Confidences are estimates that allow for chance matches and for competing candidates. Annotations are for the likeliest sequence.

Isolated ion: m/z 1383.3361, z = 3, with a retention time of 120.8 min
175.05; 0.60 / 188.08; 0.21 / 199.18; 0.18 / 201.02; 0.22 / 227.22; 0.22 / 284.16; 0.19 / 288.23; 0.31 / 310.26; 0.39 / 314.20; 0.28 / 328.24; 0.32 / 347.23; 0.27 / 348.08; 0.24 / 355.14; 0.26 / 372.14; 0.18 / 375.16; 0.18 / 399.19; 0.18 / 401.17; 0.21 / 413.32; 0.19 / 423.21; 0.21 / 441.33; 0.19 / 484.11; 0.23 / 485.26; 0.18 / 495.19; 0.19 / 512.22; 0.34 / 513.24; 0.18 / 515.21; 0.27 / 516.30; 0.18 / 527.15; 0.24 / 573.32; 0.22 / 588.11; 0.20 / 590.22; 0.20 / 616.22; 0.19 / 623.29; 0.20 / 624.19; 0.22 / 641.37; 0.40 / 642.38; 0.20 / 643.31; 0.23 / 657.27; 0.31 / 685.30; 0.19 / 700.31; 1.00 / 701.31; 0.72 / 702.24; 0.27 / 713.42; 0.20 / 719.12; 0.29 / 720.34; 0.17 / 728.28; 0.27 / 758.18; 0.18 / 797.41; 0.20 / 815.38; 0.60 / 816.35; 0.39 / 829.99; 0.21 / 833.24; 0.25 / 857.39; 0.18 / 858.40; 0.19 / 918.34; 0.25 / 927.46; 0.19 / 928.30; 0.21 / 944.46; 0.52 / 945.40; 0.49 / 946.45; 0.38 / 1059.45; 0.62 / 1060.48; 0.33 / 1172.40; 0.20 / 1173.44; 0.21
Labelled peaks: 175.05 -> y1; 288.23 -> y2; 401.17 -> y3; 515.21 -> y4; 643.31 -> y5; 700.31 -> y6; 815.38 -> y7; 944.46 -> y8; 1059.45 -> y9; 1172.40 -> y10; 372.14 -> b3; 590.22 -> b5; 719.12 -> b6; 797.41 -> y7-18; 927.46 -> b8-18 or y8-17; 816.35 -> y7 iso1; 1060.48 -> y9 iso1
Proposed peptides: {"NEQM[Oxidation]AELLSGALAPETLAESFIAVC[Carbamidomethyl]GEQLDEN[Deamidated]GQNLIR": "good"}
Modified residues: oxidation on M4, carbamidomethylation on C25 and deamidation on N32
Molecular formula: C175H283N47O65S2
Theoretical neutral mass: 4146.9726 Da
Neutral mass: 4146.986 Da

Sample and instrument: organism=Salmonella phage SPN3US. Experimental condition: material: cells; medium: M9CA medium with glucose. Peptides were generated by digestion with trypsin. Instrument used: Orbitrap Fusion Lumos. Fragment m/z values are accurate only to about 0.5.